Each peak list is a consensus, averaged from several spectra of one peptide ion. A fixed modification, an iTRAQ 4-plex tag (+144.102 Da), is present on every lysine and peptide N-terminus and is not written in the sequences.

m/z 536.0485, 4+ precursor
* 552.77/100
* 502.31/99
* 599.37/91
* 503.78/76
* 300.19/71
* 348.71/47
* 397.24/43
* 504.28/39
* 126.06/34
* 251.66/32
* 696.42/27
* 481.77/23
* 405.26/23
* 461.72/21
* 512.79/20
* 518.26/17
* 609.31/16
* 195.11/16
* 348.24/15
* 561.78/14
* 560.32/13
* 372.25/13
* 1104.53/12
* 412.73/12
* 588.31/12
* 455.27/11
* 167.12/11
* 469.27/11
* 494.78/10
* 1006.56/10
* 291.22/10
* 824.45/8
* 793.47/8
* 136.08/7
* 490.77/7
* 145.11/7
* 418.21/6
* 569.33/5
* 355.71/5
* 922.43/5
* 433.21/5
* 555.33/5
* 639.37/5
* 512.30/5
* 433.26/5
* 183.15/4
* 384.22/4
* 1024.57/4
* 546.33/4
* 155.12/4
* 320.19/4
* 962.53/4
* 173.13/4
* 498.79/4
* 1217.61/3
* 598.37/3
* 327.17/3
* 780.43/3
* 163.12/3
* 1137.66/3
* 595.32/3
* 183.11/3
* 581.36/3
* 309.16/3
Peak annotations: 145.11 whole tag, 167.12 internal PP-CO, 195.11 internal PP, 251.66 y4++, 291.22 y1+, 300.19 y5++, 309.16 internal PPGG, 320.19 b5-H3PO4++, 348.24 y2+, 348.71 y6++, 355.71 b6-H3PO4++, 372.25 b2+, 384.22 b7-H3PO4++, 397.24 y7++, 405.26 y3+, 412.73 b8-H3PO4++, 433.21 b7++, 461.72 b8++, 469.27 b9-H3PO4++, 502.31 y4+, 512.79 b10-H3PO4++, 518.26 b9++, 552.77 b10-H2O++, 561.78 b10++, 569.33 b11-H3PO4++, 599.37 y5+, 609.31 b11-H2O++, 639.37 b5-H3PO4+, 696.42 y6+, 793.47 y7+, 824.45 b8-H3PO4+, 922.43 b8+, 1024.57 b10-H3PO4+, 1104.53 b10-H2O+, 1137.66 b11-H3PO4+, 1217.61 b11-H2O+
Suggested sequence: ARPTS[+79.9663]AGGLSLLPPPPGGK
Est. probability: 70%
Other possibilities: ARPT[+79.9663]SAGGLSLLPPPPGGK (confidence 30%)
Taxon: Mus musculus

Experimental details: The sample analysed here came from Mus musculus. Which fragmentation method? HCD.